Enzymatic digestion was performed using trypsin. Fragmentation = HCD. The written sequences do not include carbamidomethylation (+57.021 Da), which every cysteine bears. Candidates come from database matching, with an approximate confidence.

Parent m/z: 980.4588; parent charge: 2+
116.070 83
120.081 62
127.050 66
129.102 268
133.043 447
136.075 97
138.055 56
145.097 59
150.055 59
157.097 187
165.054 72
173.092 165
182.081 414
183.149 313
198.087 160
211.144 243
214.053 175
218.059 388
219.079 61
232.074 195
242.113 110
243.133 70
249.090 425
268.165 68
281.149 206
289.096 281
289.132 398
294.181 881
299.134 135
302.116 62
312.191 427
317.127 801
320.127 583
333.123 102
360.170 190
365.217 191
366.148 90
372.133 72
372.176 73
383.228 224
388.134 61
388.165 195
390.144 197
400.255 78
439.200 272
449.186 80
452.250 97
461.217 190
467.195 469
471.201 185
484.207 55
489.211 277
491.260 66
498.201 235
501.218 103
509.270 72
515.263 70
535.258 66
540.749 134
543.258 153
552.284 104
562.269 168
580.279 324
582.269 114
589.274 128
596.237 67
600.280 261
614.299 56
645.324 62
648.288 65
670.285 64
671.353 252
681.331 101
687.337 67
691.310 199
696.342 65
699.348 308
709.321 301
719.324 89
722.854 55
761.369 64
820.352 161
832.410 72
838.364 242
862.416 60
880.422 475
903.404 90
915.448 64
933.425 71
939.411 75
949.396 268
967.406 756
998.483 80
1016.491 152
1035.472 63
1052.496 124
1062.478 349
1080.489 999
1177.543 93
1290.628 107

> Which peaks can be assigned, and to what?
imm F at 120.08 | imm C(cam) at 133.04 | imm Y at 136.08 | y1 at 182.08 | b2 at 249.09 | y2 at 281.15 | int. ACG at 289.10 | int. PIT-H2O at 294.18 | b3-H2O at 302.12 | int. PIT at 312.19 | int. CGV at 317.13 | b3 at 320.13 | int. TAC at 333.12 | int. M(+15.99)AF at 366.15 | int. LEE at 372.18 | int. PITA at 383.23 | int. EEE at 388.13 | int. ACGV at 388.17 | int. TACG at 390.14 | a4 at 439.20 | b4-H2O at 449.19 | b4 at 467.20 | y4 at 498.20 | int. LEEE at 501.22 | int. PITAC at 543.26 | a5 at 552.28 | b5-H2O at 562.27 | b5 at 580.28 | int. PITACG at 600.28 | b6-CH4SO at 645.32 | y6 at 670.29 | a6 at 681.33 | b6-H2O at 691.31 | b6 at 709.32 | b7-H2O at 820.35 | b7 at 838.36 | y8-H2O at 862.42 | y8 at 880.42 | b8-CH4SO at 903.40 | a8 at 939.41 | b8-H2O at 949.40 | b8 at 967.41 | b9-CH4SO at 1016.49 | a9 at 1052.50 | b9-H2O at 1062.48 | b9 at 1080.49 | b10 at 1177.54 | b11 at 1290.63

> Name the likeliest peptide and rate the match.
TM(+15.99)AFLEEELPITACGVY, near certain, 99%